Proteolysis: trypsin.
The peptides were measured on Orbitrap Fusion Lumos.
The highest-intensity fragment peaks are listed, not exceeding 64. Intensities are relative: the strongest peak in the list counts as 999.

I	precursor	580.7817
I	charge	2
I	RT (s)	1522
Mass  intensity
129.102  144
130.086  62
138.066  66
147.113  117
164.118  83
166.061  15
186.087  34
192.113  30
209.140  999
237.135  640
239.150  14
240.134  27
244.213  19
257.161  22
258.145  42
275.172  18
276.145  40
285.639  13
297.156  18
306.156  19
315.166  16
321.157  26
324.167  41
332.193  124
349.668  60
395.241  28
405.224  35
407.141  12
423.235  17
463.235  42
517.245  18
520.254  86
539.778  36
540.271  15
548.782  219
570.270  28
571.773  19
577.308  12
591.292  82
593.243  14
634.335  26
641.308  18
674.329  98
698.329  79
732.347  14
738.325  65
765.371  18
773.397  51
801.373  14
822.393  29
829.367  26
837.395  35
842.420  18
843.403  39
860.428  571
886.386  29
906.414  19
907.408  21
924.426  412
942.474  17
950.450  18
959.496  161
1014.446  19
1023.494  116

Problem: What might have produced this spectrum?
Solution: HVSVM[Oxidation]AGMGQK (99%)

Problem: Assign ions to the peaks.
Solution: y1 = 147.113, y2 = 275.172, y3 = 332.193, y4 = 463.235, y5 = 520.254, y6 = 591.292, y7 = 738.325, y8 = 837.395, y9 = 924.426, y10 = 1023.494, b2 = 237.135, b3 = 324.167, b4 = 423.235, b5 = 570.270, b5++ = 285.639, b6 = 641.308, b6++ = 321.157, b7 = 698.329, b7++ = 349.668, b8 = 829.367, b9 = 886.386, b10 = 1014.446, y1-H2O = 129.102, y1-NH3 = 130.086, y2-H2O = 257.161, y2-NH3 = 258.145, y3-NH3 = 315.166, y7-CH4SO = 674.329, y8-CH4SO = 773.397, y9-CH4SO = 860.428, y9-H2O = 906.414, y9-NH3 = 907.408, y10-CH4SO = 959.496, b3-H2O = 306.156, b4-H2O = 405.224, b6-CH4SO = 577.308, b7-CH4SO = 634.335, b8-CH4SO = 765.371, b9-CH4SO = 822.393, b10-CH4SO = 950.450, a2 = 209.140, a4 = 395.241, a8 = 801.373, precursor-CH4SO++ = 548.782, precursor-H2O++ = 571.773, internal GQ = 186.087, internal M[Oxidation]AGM = 407.141

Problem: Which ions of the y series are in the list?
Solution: y1, y2, y3, y4, y5, y6, y7, y8, y9 and y10.

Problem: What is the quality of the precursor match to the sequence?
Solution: Calculated m/z 580.7812 implies an error of +0.9 ppm.

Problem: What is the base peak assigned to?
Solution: Identity of m/z 209.140: a2 - the first 2 residues (HV), charge 1+, minus CO.

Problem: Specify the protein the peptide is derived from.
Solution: Actin (EHI_107290, P11426), residues 41 to 51 (other genes whose proteins hold it: 1).